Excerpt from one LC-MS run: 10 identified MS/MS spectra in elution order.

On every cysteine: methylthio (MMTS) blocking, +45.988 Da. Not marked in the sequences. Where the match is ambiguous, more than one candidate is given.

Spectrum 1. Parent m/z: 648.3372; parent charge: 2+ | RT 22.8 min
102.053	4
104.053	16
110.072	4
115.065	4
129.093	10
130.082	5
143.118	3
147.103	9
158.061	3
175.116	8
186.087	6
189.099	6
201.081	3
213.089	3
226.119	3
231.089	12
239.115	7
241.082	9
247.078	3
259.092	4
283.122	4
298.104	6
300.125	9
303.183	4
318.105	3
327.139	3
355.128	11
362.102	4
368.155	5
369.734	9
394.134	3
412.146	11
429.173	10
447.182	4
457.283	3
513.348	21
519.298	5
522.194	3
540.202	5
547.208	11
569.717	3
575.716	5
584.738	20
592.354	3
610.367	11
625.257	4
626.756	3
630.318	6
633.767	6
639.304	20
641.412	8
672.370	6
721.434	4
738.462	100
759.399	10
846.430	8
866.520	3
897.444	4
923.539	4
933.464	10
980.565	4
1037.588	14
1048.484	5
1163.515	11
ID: EEGGGQPGAPLRK - 0.99
Theoretical neutral mass: 1294.6630 Da
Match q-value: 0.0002
Observed mass: 1294.660 Da
Peak assignments: a1+ 102.053, internal GQ 186.087, internal QP 226.119, b2-H2O+ 241.082, b2+ 259.092, b3-H2O+ 298.104, b4-H2O+ 355.128, y7++ 369.734, b5-H2O+ 412.146, y4+ 513.348, y11++ 519.298, b6-H2O+ 540.202, internal PGAPLR 592.354, y6+ 641.412, y7-NH3+ 721.434, y7+ 738.462, y8+ 866.520, y9+ 923.539, y10+ 980.565, y11+ 1037.588

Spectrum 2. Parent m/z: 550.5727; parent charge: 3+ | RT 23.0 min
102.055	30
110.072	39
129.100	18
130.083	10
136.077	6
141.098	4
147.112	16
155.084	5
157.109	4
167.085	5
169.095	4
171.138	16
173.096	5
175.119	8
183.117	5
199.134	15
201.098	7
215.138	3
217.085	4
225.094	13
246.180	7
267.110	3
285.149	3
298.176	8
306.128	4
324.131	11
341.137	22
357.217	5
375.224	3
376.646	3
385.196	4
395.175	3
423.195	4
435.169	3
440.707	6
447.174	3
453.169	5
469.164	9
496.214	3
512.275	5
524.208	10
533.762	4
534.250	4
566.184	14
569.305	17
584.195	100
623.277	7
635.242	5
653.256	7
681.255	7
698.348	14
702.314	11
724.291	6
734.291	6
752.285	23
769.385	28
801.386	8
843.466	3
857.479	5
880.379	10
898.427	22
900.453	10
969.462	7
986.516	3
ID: HSEDDPAEAEGHEVK - 0.99
Theoretical neutral mass: 1648.6965 Da
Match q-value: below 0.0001
Protein match: Serine/threonine-protein phosphatase 4 regulatory subunit 2 (PPP4R2, Q5ZMU6)
Protein's organism: Gallus gallus
Observed mass: 1648.696 Da
Peak assignments: imm. E 102.055, imm. H 110.072, y1+ 147.112, y2+ 246.180, internal HE 267.110, internal EGH 324.131, y3-H2O+ 357.217, y3+ 375.224, b7++ 376.646, y7++ 385.196, y8-H2O++ 440.707, b4+ 469.164, y10++ 533.762, b5-H2O+ 566.184, y5+ 569.305, b5+ 584.195, a6+ 653.256, b6+ 681.255, y6+ 698.348, a7+ 724.291, b7+ 752.285, y7+ 769.385, y8+ 898.427, y9+ 969.462

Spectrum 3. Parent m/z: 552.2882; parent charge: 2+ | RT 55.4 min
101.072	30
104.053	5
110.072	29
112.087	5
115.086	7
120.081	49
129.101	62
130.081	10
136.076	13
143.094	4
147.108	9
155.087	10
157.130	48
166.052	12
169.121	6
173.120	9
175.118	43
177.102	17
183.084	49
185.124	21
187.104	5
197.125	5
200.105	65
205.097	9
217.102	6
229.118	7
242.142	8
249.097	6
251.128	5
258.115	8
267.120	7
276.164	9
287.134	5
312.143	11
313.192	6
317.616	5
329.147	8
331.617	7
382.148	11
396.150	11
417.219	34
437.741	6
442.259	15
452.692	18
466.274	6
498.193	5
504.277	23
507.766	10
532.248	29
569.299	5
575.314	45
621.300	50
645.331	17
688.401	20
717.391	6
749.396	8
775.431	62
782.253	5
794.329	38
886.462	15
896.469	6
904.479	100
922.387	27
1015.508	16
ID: AQESLASLER - 0.99
Theoretical neutral mass: 1102.5619 Da
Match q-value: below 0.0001
Protein match: Kinectin (KTN1, Q90631)
Protein's organism: Gallus gallus
Observed mass: 1102.562 Da
Peak assignments: imm. Q 101.072, imm. R-NH3 112.087, y1+ 175.118, b2+ 200.105, y2-NH3+ 287.134, b3+ 329.147, y4+ 504.277, y9-H2O++ 507.766, y5+ 575.314, y6+ 688.401, y7+ 775.431, y8-H2O+ 886.462, y8+ 904.479, y9-NH3+ 1015.508

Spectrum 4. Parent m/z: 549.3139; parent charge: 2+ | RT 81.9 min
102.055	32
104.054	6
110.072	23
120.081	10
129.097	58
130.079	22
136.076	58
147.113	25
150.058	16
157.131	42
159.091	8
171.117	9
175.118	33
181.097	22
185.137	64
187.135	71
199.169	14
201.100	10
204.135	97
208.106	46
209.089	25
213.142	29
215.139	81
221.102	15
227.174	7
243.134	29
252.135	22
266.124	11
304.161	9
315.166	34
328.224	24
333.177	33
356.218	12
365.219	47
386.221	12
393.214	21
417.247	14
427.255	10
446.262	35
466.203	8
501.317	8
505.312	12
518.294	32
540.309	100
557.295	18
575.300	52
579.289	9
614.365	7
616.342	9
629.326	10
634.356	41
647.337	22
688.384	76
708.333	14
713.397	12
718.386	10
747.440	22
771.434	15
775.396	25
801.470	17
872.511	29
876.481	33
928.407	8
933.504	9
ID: QPALLELEGK - 0.99
Theoretical neutral mass: 1096.6128 Da
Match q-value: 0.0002
Protein match: Adenylyl cyclase-associated protein (CAP1, A0A1D5Q032)
Protein's organism: Gallus gallus
Observed mass: 1096.613 Da
Peak assignments: imm. E 102.055, y1+ 147.113, y2+ 204.135, b2-H2O+ 208.106, b2-NH3+ 209.089, internal LE-CO 215.139, internal LL 227.174, internal LE 243.134, y3-H2O+ 315.166, y3+ 333.177, internal LLE 356.218, b4-NH3+ 393.214, internal ALLE 427.255, y4+ 446.262, b5-H2O+ 505.312, precursor-H2O++ 540.309, y5-H2O+ 557.295, y5+ 575.300, b6-H2O+ 634.356, y6+ 688.384, b7-H2O+ 747.440, y7+ 801.470, y8+ 872.511, b8-H2O+ 876.481, b9-H2O+ 933.504
Likely also present: IAGHAEEYGAETLER (3+, m/z 549.27): y1+ 175.118, y2+ 304.161, y3+ 417.247, y4+ 518.294, b6+ 579.289, y5+ 647.337, b7+ 708.333, y7+ 775.396

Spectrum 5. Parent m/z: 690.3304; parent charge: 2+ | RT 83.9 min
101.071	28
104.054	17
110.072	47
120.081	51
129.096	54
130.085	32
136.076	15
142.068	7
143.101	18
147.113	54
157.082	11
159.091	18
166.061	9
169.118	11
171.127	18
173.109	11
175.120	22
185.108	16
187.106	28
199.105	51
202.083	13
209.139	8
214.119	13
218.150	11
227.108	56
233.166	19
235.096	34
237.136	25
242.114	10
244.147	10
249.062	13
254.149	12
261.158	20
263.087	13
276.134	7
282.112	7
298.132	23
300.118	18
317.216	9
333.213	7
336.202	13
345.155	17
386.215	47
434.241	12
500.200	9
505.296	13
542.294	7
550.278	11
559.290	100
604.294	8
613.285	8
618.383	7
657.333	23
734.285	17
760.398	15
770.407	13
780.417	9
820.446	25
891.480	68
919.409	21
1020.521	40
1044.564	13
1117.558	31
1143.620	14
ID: LCPEASDIATSVK - 0.99
Theoretical neutral mass: 1378.6472 Da
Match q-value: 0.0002
Protein match: RUN and FYVE domain-containing protein 1 (RUFY1, A0A8V0YJI6)
Protein's organism: Gallus gallus
Observed mass: 1378.646 Da
Peak assignments: y1-NH3+ 130.085, y1+ 147.113, a2+ 235.096, b2+ 263.087, y3+ 333.213, internal PEASD 500.200, y5+ 505.296, y11-H2O++ 550.278, y11++ 559.290, internal PEASDI 613.285, y6+ 618.383, y8+ 820.446, y9+ 891.480, y10+ 1020.521, y11+ 1117.558

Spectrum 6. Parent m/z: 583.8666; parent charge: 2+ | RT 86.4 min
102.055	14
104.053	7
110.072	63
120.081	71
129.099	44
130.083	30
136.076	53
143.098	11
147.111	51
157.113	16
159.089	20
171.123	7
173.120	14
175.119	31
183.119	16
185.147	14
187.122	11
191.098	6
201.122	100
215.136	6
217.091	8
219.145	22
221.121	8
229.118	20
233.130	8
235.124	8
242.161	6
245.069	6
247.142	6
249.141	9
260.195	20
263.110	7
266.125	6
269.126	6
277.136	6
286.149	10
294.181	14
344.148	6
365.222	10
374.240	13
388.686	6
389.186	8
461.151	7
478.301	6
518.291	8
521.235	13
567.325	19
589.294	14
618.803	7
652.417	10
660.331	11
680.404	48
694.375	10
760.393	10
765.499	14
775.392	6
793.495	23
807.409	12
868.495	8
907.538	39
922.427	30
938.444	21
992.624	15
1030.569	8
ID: REPLALINLK - 0.99
Theoretical neutral mass: 1165.7183 Da
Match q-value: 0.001
Protein match: Serine/threonine-protein phosphatase PGAM5, mitochondrial (PGAM5, A0A8V0ZA69)
Protein's organism: Gallus gallus
Observed mass: 1165.719 Da
Peak assignments: imm. E 102.055, y1+ 147.111, y2+ 260.195, b2-NH3+ 269.126, b2+ 286.149, y3+ 374.240, b5+ 567.325, b6+ 680.404, a7+ 765.499, b7+ 793.495, b8+ 907.538, y9-H2O+ 992.624

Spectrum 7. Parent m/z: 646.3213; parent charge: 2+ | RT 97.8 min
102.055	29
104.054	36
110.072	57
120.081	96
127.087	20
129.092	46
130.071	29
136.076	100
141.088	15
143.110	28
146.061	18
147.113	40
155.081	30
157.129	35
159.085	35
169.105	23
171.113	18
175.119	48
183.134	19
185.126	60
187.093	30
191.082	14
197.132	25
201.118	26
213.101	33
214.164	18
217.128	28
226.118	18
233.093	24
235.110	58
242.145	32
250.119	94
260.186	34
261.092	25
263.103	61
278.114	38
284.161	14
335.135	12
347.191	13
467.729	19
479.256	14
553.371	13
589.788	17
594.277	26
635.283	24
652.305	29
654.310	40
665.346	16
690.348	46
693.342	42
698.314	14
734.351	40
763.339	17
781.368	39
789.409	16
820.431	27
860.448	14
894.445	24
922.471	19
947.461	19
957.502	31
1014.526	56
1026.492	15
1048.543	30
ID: NYGPAVWEDIK - 0.99
Theoretical neutral mass: 1290.6245 Da
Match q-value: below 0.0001
Protein match: Guanylate cyclase soluble subunit beta-1 (GUCY1B3, A0A8V0XVV3)
Protein's organism: Gallus gallus
Observed mass: 1290.628 Da
Peak assignments: imm. E 102.055, imm. Y 136.076, y1+ 147.113, internal GPA 226.118, a2+ 250.119, b2+ 278.114, b3+ 335.135, y8++ 479.256, y5+ 690.348, internal PAVWED 698.314, y6+ 789.409, y7+ 860.448, y8+ 957.502, y9+ 1014.526

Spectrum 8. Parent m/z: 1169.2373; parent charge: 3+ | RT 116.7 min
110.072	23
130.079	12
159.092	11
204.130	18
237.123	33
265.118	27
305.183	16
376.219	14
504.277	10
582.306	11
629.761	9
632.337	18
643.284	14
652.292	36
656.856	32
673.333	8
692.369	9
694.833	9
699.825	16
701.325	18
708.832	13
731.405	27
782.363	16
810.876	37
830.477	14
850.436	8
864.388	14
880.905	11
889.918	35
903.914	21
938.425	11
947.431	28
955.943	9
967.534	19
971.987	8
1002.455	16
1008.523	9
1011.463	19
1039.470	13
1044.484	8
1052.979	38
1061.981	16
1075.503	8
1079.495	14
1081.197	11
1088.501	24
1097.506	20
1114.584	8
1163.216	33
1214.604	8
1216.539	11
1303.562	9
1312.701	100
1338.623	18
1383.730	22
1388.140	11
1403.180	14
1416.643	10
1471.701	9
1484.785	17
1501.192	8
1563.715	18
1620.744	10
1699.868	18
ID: TYLGEHYNTHSLFGWSQTAPTFHVVQQATGK - 0.99
Theoretical neutral mass: 3504.6851 Da
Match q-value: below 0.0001
Protein match: Uncharacterized protein (SIIL, A0A8V0Y3X9)
Protein's organism: Gallus gallus
Observed mass: 3504.690 Da
Peak assignments: imm. H 110.072, imm. W 159.092, y2+ 204.130, a2+ 237.123, b2+ 265.118, y3+ 305.183, y4+ 376.219, y5+ 504.277, internal PTFHV 582.306, y6+ 632.337, b11-H2O++ 643.284, b11++ 652.292, y12++ 656.856, a6+ 673.333, y13++ 692.369, b12-H2O++ 699.825, b6+ 701.325, b12++ 708.832, y7+ 731.405, b13++ 782.363, b14++ 810.876, y8+ 830.477, y16++ 850.436, b7+ 864.388, b15++ 903.914, b16-H2O++ 938.425, b16++ 947.431, y9+ 967.534, y18++ 971.987, b17-H2O++ 1002.455, b17++ 1011.463, b18-H2O++ 1052.979, b18++ 1061.981, b9+ 1079.495, y29+++ 1081.197, b19-H2O++ 1088.501, b19++ 1097.506, y10+ 1114.584, precursor-H2O+++ 1163.216, b10+ 1216.539, b11+ 1303.562, y12+ 1312.701, b23++ 1338.623, y13+ 1383.730, b24++ 1388.140, y25++ 1403.180, b12+ 1416.643, y26++ 1471.701, y14+ 1484.785, b13+ 1563.715, b14+ 1620.744, y16+ 1699.868

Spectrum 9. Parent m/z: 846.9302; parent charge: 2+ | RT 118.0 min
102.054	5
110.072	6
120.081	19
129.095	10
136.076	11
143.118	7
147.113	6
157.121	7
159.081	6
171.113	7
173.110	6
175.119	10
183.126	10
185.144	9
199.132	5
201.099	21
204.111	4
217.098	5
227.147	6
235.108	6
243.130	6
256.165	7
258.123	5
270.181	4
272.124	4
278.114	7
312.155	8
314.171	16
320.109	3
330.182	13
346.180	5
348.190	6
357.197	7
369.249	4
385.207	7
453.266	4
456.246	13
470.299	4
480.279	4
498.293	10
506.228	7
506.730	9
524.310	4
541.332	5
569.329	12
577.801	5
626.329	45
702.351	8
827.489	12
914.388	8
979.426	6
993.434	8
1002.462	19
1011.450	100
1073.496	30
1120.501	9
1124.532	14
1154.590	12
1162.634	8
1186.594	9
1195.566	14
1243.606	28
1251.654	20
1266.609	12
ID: AELLAALPPGLGEHCR - 0.90
Theoretical neutral mass: 1691.8487 Da
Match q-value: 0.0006
Protein match: UDP-N-acetylglucosamine pyrophosphorylase 1 like 1 (UAP1L1, A0A8V1AFW1)
Protein's organism: Gallus gallus
Observed mass: 1691.846 Da
Peak assignments: imm. E 102.054, imm. H 110.072, y1+ 175.119, internal LAA 256.165, b3+ 314.171, internal LLAA 369.249, a5+ 470.299, b5-H2O+ 480.279, b5+ 498.293, y9++ 506.228, a6+ 541.332, b6+ 569.329, y8+ 914.388, y9-H2O+ 993.434, y9+ 1011.450, y10+ 1124.532, y11+ 1195.566, y12+ 1266.609

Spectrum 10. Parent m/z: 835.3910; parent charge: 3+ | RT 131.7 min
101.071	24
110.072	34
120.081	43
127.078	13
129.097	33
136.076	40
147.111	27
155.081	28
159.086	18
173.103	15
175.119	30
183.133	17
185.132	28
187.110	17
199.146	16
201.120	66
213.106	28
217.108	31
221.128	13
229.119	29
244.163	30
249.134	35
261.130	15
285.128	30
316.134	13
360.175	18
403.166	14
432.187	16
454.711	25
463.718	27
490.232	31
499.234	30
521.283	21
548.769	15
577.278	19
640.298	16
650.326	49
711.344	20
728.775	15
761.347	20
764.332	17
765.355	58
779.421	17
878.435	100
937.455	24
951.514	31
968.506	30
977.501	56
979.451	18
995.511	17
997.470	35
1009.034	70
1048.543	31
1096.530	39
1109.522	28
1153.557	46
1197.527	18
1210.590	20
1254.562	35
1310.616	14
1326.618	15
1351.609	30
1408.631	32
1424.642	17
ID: FHFAHAAGSAVGPGCAVLDEAFQR - 0.99
Theoretical neutral mass: 2503.1525 Da
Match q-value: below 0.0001
Observed mass: 2503.151 Da
Peak assignments: imm. Q 101.071, imm. H 110.072, imm. F 120.081, internal GP 155.081, y1+ 175.119, internal LD 229.119, b9-H2O++ 454.711, b9++ 463.718, b10-H2O++ 490.232, b10++ 499.234, y4+ 521.283, b11++ 548.769, b12++ 577.278, b5+ 640.298, y5+ 650.326, b6+ 711.344, b16++ 764.332, y6+ 765.355, y7+ 878.435, y8+ 977.501, b10-H2O+ 979.451, b10+ 997.470, y9+ 1048.543, b11+ 1096.530, b12+ 1153.557, y10+ 1197.527, y11+ 1254.562, y12+ 1351.609, y13+ 1408.631

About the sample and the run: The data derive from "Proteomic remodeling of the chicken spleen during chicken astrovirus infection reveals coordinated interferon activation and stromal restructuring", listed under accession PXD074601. Biological source: Gallus gallus. Experimental condition: strain: specific-pathogen-free White Leghorn; material: spleen; time: 4 days post-infection. Digestion: trypsin. Note that the instrument was Q Exactive.